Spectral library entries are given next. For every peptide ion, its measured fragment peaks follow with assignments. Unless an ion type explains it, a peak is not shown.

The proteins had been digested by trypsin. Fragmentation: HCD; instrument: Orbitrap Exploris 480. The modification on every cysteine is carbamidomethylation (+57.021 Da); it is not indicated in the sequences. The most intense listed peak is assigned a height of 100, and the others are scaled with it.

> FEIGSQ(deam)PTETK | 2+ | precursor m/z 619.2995
120.081 100 imm F
129.102 17 y1-18
130.086 4 y1-17
147.113 11 y1
171.113 6 int(IG)
199.108 3 int(PT)
248.160 7 y2
249.123 63 a2
277.118 54 b2
310.139 3 int(Q(deam)PT-18)
328.151 5 int(Q(deam)PT)
359.193 3 y3-18
377.204 3 y3
557.293 6 y5-18
575.305 49 y5
686.335 5 y6-18
704.339 3 y6
791.380 11 y7
830.388 5 y8-18
848.399 47 y8
943.478 4 y9-18
961.483 36 y9
1090.535 5 y10
Match probability: 0.99

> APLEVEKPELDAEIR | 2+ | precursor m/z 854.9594
141.102 22 a2
169.097 24 b2
175.118 11 y1
183.149 10 int(PL-28)
201.086 2 int(AE)
201.122 3 int(EV-28)
211.143 10 int(PL)
227.102 2 int(PE)
229.117 3 int(EV)
240.133 9 int(EK-18)
243.133 4 int(LE)
258.144 2 int(EK)
264.169 7 b3-18
271.175 2 y2-17
282.180 12 b3
288.202 20 y2
300.154 2 int(LDA)
340.186 22 int(PLE)
342.200 2 int(LEV)
358.159 2 int(EVE)
383.228 7 a4
393.209 2 b4-18
411.221 33 b4
439.253 10 int(PLEV)
455.212 2 int(PELD)
471.746 1 y8^2
482.296 11 a5
488.281 24 y4
492.280 1 b5-18
510.290 14 b5
535.793 3 y9^2
568.297 5 int(PLEVE)
603.308 4 y5
611.337 3 a6
639.333 11 b6
649.849 2 y11^2
655.292 2 int(PELDAE)
696.389 3 int(PLEVEK)
705.365 2 y12-18^2
714.370 5 y12^2
716.391 6 y6
767.428 6 b7
770.913 2 y13^2
819.439 11 y14^2
845.433 3 y7
845.953 3 precursor-18^2
846.449 6 precursor-17^2
925.464 3 y8-17
942.486 100 y8
1053.556 1 y9-17
1070.580 27 y9
1181.614 4 y10-18
1199.622 32 y10
1221.634 2 b11
1298.690 18 y11
1409.723 2 y12-18
1421.713 2 b13
1427.736 9 y12
1540.817 7 y13
Match probability: 0.99